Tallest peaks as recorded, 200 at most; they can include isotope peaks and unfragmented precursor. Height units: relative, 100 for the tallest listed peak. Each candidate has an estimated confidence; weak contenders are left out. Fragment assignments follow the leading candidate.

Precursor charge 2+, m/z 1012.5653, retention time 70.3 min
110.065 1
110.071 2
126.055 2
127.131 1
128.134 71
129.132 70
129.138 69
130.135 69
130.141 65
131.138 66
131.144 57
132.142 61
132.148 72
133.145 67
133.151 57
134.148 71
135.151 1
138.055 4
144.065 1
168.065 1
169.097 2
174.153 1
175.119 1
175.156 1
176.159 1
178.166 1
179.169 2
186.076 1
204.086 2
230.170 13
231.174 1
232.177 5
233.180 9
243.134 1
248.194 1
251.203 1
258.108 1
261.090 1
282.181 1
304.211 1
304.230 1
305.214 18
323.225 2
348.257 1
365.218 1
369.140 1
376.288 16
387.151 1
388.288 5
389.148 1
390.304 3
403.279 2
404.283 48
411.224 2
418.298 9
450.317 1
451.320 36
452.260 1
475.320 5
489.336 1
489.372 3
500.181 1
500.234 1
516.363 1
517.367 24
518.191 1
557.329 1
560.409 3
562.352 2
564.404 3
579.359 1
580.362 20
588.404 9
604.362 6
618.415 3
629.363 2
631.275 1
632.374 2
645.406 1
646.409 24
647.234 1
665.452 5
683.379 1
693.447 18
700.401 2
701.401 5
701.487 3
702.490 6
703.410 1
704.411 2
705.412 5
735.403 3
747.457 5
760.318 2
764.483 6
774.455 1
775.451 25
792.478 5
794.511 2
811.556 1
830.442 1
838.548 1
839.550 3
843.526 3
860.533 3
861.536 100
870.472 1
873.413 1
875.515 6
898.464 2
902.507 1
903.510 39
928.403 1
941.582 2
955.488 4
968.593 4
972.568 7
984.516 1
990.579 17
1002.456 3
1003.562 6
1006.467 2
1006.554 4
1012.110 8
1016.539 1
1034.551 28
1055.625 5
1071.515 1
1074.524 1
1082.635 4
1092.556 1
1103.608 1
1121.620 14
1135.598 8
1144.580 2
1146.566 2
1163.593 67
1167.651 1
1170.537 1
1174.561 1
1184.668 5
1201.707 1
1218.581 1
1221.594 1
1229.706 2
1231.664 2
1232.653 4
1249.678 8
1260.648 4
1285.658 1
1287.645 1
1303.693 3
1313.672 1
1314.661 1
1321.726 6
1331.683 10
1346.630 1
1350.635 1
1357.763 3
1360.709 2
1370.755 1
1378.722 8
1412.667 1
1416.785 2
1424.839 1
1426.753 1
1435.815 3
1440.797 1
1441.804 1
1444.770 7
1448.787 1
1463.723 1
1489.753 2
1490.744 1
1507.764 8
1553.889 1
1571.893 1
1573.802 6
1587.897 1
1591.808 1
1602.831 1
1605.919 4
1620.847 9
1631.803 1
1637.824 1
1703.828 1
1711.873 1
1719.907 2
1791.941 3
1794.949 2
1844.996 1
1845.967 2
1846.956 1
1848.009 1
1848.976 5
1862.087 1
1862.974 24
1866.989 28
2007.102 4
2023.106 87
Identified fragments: y1 +K(tmtpro) at 451.320, y2 +E at 580.362, y3 +L at 693.447, y4 +A at 764.483, y5 +P at 861.536, y6 +E at 990.579, y7 +M at 1121.620, y8 +Q at 1249.678, y9 +E at 1378.722, y10 +E at 1507.764, y11 +I at 1620.847, b1 +(tmtpro)-V at 404.283, b2 +I at 517.367, b3 +E at 646.409, b4 +E at 775.451, b5 +Q at 903.510, b6 +M at 1034.551, b7 +E at 1163.593, b8 +P at 1260.648, b9 +A at 1331.683, b10 +L at 1444.770, b11 +E at 1573.802, y2-H2O at 562.352, y4-NH3 at 747.457, y5-H2O at 843.526, y6-H2O at 972.568, y7-H2O at 1103.608, y8-H2O at 1231.664, y8-NH3 at 1232.653, y9-H2O at 1360.709, y10-H2O at 1489.753, y11-H2O at 1602.831, b6-H2O at 1016.539, b7-NH3 at 1146.566, b9-H2O at 1313.672, b10-H2O at 1426.753, a1 at 376.288, a2 at 489.372, a3 at 618.415, a5 at 875.515, a6 at 1006.554, a7 at 1135.598, a9 at 1303.693, precursor-H2O(2+) at 1003.562, internal-PA at 169.097, internal-IE at 243.134, internal-EQ at 258.108, internal-ME at 261.090, internal-PAL at 282.181, internal-EEQ-H2O at 369.140, internal-EEQ at 387.151, internal-EQM at 389.148, internal-EPAL at 411.224, internal-IEEQ at 500.234, internal-EEQM at 518.191, whole tag at 305.214, reporter ion at 127.131, reporter ion at 128.134, reporter ion at 129.132, reporter ion at 129.138, reporter ion at 130.135, reporter ion at 130.141, reporter ion at 131.138, reporter ion at 131.144, reporter ion at 132.142, reporter ion at 132.148, reporter ion at 133.145, reporter ion at 133.151, reporter ion at 134.148, reporter ion at 135.151, y10-H2O iso1 at 1490.744
Likeliest peptide: (tmtpro)-VIEEQMEPALEK(tmtpro) (prob. 0.99)
PTMs: a TMTpro tag on the N-terminus and a TMTpro tag on K12
Chemical formula: C77[13C]14H152N16[15N]4O28S
Theoretical neutral mass: 2023.1157 Da
Explained intensity: 77%
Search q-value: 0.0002
Protein match: Leucine-rich PPR motif-containing protein, mitochondrial (Lrpprc, Q5SGE0)
Position in protein: 1223-1234
Taxon: Rattus norvegicus
Observed mass: 2023.116 Da
Likely interfering peptide: (tmtpro)-IGILHENFQTLK(tmtpro) [z=2] - b2 at 475.320, y2 at 564.404, b3 at 588.404, y3 at 665.452, b4 at 701.487, b5 at 838.548

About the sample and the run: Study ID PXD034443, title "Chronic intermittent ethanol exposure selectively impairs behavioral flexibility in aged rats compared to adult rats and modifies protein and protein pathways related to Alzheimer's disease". Organism(s): Rattus norvegicus. Experimental condition: material: hippocampus; time: aged (70 weeks old at start); tmt mix: ethanol gavage and water gavage rats; fraction: 16. Digestion was done with trypsin. Acquisition was done on Q Exactive HF.